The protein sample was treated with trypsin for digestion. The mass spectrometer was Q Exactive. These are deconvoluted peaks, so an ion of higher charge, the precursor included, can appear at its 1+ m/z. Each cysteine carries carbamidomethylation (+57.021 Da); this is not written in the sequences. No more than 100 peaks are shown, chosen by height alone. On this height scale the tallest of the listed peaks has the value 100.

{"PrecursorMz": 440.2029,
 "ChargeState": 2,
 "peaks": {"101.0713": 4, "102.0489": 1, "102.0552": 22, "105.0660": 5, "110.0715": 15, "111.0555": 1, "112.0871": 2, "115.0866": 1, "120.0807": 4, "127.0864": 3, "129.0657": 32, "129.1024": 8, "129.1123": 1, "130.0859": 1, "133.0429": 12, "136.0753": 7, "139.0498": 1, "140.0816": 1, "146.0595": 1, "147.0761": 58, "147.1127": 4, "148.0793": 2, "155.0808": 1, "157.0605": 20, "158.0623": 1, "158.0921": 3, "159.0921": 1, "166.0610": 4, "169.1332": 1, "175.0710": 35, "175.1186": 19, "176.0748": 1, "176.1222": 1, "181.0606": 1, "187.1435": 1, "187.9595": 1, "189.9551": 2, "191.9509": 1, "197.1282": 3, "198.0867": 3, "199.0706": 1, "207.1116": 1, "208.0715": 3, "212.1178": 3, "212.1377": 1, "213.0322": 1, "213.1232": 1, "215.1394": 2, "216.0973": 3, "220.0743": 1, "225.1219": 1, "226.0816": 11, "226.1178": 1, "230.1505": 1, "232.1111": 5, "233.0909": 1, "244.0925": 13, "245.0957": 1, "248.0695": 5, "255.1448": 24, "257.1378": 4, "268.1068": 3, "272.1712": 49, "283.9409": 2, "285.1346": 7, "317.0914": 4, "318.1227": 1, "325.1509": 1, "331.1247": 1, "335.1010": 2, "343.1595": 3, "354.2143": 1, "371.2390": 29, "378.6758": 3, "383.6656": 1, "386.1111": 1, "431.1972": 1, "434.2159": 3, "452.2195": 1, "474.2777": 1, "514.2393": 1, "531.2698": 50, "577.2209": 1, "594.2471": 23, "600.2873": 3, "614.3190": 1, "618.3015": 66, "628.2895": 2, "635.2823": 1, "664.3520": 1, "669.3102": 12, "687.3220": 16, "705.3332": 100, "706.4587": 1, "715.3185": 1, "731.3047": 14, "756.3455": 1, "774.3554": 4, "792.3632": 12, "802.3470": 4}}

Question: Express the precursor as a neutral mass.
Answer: In daltons, 878.391, from (m/z − 1.00728) × 2.

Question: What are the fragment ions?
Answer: 175.1186 y1; 272.1712 y2; 371.2390 y3; 531.2698 y4; 618.3015 y5; 705.3332 y6; 792.3632 y7; 175.0710 b2; 158.0921 y1-NH3; 255.1448 y2-NH3; 354.2143 y3-NH3; 514.2393 y4-NH3; 600.2873 y5-H2O; 687.3220 y6-H2O; 774.3554 y7-H2O; 157.0605 b2-H2O; 244.0925 b3-H2O; 331.1247 b4-H2O; 147.0761 a2; 431.1972 precursor-H2O²⁺; 169.1332 int. VP-CO; 197.1282 int. VP; 220.0743 int. SC-CO; 248.0695 int. SC; 317.0914 int. SSC-H2O; 335.1010 int. SSC; 112.0871 R-NH3 immonium; 129.1123 R immonium; 133.0429 C(cam) immonium; 148.0793 a2 M+1; 158.0623 b2-H2O M+1; 176.0748 b2 M+1; 176.1222 y1 M+1; 245.0957 b3-H2O M+1

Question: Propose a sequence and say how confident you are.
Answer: SSSSCVPR
Estimated probability: 99%
Alternative assignments: none found

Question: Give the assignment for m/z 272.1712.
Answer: The identity of the m/z 272.1712 peak is y2: the last 2 residues (PR), charge 1+.

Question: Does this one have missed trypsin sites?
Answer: There are none.